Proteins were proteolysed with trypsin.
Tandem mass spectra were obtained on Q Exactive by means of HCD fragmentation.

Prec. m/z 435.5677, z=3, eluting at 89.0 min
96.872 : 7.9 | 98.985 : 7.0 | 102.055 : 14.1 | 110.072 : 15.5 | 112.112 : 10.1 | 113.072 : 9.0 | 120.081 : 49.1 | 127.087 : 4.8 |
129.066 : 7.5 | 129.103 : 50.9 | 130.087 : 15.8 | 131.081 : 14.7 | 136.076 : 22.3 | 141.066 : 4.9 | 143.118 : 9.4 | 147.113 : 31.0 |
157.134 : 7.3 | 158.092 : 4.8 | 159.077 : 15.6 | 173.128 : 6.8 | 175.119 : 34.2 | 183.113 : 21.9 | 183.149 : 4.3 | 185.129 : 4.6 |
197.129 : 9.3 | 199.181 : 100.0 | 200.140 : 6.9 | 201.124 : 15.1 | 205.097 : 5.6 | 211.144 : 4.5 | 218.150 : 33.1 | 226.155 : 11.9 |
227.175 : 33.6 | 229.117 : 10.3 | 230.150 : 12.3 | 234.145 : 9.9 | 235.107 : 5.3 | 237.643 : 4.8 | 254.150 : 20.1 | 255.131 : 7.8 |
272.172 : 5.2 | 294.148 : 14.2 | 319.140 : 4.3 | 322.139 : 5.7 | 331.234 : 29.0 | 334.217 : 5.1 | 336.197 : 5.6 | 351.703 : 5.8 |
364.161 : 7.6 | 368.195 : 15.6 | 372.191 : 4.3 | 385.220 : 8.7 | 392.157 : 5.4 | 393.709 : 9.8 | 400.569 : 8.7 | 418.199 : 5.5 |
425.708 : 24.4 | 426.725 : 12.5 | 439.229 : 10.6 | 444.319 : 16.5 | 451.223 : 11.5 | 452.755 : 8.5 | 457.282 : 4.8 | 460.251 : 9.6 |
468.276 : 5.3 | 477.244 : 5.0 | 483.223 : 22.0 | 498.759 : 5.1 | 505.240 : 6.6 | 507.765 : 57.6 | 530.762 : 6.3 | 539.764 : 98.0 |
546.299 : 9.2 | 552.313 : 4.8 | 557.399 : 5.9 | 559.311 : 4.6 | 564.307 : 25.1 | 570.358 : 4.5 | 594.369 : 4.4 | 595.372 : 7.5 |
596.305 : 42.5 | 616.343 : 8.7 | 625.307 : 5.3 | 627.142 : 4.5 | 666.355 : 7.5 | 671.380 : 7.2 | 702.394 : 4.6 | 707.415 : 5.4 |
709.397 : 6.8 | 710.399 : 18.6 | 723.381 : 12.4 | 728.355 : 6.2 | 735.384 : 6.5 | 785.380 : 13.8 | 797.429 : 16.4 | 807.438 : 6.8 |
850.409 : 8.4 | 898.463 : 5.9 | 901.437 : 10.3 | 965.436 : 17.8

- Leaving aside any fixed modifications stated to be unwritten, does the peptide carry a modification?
  Yes, record oxidation on M10.

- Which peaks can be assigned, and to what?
  147.113	y1
294.148	y2
735.384	y6
368.195	y6²⁺
850.409	y7
425.708	y7²⁺
965.436	y8
483.223	y8²⁺
539.764	y9²⁺
596.305	y10²⁺
227.175	b2
129.103	y1-H2O
130.087	y1-NH3
230.150	y2-CH4SO
671.380	y6-CH4SO
336.197	y6-CH4SO²⁺
393.709	y7-CH4SO²⁺
901.437	y8-CH4SO
451.223	y8-CH4SO²⁺
507.765	y9-CH4SO²⁺
530.762	y9-H2O²⁺
564.307	y10-CH4SO²⁺
199.181	a2
385.220	int(RVE)
102.055	E immonium

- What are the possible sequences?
  ILLDDGRVEM(ox)K (prob. 99%)

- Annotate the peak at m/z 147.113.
  Identity of m/z 147.113: y1 - the last residue (K), charge 1+.

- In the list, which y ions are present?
  y1, y2, y6, y7, y8, y9 and y10.

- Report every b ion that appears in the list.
  b2.